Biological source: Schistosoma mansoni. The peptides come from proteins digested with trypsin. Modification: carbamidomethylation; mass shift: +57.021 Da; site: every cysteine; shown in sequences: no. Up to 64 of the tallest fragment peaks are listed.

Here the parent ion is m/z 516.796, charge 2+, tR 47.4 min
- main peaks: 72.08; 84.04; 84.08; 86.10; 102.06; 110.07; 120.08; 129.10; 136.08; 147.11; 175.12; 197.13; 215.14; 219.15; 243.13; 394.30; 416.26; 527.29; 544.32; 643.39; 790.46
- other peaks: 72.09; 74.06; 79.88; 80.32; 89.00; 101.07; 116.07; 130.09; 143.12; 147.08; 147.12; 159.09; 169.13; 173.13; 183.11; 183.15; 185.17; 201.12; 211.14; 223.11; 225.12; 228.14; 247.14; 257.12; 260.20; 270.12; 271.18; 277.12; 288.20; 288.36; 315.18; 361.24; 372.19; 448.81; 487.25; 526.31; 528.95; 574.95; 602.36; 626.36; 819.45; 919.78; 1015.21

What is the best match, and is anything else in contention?
  ELFVQQLR (almost certain, 99%)

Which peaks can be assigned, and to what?
y(1) 175.12
y(2) 288.20
y(3) 416.26
y(4) 544.32
y(5) 643.39
y(6) 790.46
b(2) 243.13
y(2)-NH3 271.18
y(4)-H2O 526.31
y(4)-NH3 527.29
y(5)-NH3 626.36
b(2)-H2O 225.12
b(3)-H2O 372.19
a(1) 102.06
a(2) 215.14
internal FV-CO 219.15
internal VQ 228.14
internal FV 247.14
internal QQ 257.12
imm V 72.08
imm E-H2O 84.04
imm L/I 86.10
imm Q 101.07
imm F 120.08

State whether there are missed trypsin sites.
It has none.